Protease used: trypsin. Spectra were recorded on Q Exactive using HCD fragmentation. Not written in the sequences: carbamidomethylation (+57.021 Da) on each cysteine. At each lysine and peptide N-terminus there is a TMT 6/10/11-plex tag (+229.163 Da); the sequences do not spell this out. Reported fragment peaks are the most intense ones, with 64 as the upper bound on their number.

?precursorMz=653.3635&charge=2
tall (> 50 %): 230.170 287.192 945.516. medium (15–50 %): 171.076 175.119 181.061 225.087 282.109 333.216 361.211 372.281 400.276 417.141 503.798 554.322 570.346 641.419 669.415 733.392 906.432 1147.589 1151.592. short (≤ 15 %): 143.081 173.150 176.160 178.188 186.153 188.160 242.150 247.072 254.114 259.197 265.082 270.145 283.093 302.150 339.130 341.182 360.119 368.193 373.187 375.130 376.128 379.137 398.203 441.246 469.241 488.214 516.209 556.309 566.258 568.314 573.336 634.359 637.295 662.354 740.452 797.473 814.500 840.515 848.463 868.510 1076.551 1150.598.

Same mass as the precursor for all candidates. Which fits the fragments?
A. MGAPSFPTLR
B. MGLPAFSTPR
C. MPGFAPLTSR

C, that is, MPGFAPLTSR. Matched b and y ions per candidate: 3 for A, 3 for B and 7 for C.

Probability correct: 99%
Fragment ions:
y(1)	175.119
whole tag	230.170
a(1)	333.216
b(1)	361.211
y(5)-NH3	556.309
y(5)	573.336
a(4)	634.359
b(4)	662.354
b(5)	733.392
y(8)	848.463
y(9)	945.516